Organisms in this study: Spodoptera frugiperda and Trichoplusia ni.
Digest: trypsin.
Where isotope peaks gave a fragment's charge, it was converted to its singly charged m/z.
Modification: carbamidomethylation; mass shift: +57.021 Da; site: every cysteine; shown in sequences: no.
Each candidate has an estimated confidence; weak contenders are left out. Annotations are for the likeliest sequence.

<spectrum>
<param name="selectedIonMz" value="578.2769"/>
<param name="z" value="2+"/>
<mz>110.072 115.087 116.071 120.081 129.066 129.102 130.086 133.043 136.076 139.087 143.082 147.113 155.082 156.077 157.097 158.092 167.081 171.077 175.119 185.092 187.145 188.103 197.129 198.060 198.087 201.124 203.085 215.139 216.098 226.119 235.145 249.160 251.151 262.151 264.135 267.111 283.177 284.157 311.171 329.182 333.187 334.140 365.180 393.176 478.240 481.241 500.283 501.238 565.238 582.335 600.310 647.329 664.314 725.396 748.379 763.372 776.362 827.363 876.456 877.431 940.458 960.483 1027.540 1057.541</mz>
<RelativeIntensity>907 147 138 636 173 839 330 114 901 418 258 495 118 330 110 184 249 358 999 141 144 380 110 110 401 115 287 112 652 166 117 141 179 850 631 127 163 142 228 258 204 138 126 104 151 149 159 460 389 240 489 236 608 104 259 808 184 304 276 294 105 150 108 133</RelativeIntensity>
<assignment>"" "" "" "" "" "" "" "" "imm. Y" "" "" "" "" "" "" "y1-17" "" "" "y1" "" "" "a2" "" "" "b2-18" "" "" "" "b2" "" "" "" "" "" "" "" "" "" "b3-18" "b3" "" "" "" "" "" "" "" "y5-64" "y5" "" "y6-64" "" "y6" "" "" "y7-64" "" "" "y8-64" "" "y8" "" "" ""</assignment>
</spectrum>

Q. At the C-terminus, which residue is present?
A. R, arginine.

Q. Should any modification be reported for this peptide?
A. Yes, oxidation on M8.

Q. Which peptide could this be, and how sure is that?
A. NTLYVGAM[+15.9949]DR - 99%

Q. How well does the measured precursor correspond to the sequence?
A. Since the calculated m/z is 578.2768, the error works out to +0.2 ppm.

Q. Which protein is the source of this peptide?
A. Semaphorin-2A (LOC118263356, A0A9R0EA86, Spodoptera frugiperda), residues 68 to 77; it is shared, with other genes numbering 1.

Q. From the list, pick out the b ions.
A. b2 and b3.